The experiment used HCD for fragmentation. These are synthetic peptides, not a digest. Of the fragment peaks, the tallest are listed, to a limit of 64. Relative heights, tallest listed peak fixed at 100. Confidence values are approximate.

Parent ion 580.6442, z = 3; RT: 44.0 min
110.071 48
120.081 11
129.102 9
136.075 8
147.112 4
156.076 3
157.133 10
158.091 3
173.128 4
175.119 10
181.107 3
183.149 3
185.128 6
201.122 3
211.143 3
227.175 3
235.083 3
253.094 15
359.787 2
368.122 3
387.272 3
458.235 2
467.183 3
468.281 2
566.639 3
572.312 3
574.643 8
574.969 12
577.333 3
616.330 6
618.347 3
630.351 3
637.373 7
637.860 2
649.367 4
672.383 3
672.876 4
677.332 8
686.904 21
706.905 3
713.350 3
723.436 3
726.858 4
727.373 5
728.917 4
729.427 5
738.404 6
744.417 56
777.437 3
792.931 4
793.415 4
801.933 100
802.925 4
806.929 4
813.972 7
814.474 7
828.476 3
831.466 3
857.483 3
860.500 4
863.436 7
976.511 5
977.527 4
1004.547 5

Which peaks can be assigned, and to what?
mz,ion
175.119,y1 +R
387.272,y3 +VL
630.351,y5 +NE
857.483,y7 +IN
1004.547,y8 +F
637.373,y10²⁺ +IR
686.904,y11²⁺ +V
744.417,y12²⁺ +D
801.933,y13²⁺ +D
253.094,b2 +HD
368.122,b3 +D
467.183,b4 +V
677.332,b11²⁺
726.858,b12²⁺ +V
158.091,y1-NH3
727.373,y6-NH3
572.312,y9-NH3²⁺
792.931,y13-H2O²⁺
793.415,y13-NH3²⁺
235.083,b2-H2O
574.643,prec-H2O³⁺
574.969,prec-NH3³⁺
110.071,Imm-H
120.081,Imm-F

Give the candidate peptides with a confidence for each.
HDDVIRFINNEVLR (confident, 99%)

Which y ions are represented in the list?
y1, y3, y5, y7, y8, y10, y11, y12 and y13.

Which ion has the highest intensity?
The m/z 801.933 peak is y13²⁺, meaning the last 13 residues (DDVIRFINNEVLR), charge 2+.

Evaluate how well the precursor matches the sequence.
Error -0.4 ppm vs. calculated m/z 580.6444.